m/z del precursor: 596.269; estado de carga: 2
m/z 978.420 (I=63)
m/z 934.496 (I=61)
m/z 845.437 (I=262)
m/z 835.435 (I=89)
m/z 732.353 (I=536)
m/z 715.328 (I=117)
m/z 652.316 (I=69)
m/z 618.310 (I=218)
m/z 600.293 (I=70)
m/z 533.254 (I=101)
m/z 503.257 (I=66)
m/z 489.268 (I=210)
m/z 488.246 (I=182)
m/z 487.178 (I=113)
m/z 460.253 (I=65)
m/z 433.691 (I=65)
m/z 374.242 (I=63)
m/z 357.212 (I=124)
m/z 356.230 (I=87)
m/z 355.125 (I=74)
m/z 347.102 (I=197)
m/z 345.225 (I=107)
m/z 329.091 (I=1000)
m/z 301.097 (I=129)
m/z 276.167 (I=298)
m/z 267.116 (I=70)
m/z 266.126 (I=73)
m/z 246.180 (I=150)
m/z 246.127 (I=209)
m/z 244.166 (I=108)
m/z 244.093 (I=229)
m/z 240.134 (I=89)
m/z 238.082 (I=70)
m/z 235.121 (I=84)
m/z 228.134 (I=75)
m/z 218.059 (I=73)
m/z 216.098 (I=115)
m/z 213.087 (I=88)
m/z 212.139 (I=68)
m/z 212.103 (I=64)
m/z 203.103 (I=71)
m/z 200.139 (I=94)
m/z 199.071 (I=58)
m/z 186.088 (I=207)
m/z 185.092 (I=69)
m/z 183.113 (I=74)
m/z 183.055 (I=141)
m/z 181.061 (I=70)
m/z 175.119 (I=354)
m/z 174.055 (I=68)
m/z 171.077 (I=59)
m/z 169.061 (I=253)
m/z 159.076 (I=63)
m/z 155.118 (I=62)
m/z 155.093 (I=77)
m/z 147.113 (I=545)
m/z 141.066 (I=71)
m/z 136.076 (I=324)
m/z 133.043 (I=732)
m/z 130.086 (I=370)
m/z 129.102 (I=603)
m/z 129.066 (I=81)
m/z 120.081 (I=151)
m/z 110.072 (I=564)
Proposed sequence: EGC(cam)LNEDQVK, probability 99%
PTMs: carbamidomethylation on C3; Bonds covered: 7 of 9; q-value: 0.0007; Precursor neutral mass: 1190.523 Da; Stretches of unproven order: E1-C3
Assignments:
y1-H2O	129.102
y1-NH3	130.086
Imm-C(cam)	133.043
y1	147.113
a2	159.076
b2-H2O	169.061
y2	246.180
b3-H2O	329.091
b3	347.102
y3-H2O	356.230
y3-NH3	357.212
y3	374.242
int(NEDQ)	487.178
y4	489.268
y5-H2O	600.293
y5	618.310
y6-NH3	715.328
y6	732.353
y7	845.437

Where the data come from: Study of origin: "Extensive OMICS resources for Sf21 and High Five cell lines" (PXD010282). The study's record names Spodoptera frugiperda and Trichoplusia ni. Experimental condition: strain: Sf21; material: cells; extract: tryptic peptides, high pH reversed-phase prefractionated; method: MaxQuant Andromeda peak list, HCD FTMS. The protein sample was treated with trypsin for digestion. Fragment m/z values are singly charged equivalents where a charge could be assigned, and as recorded otherwise.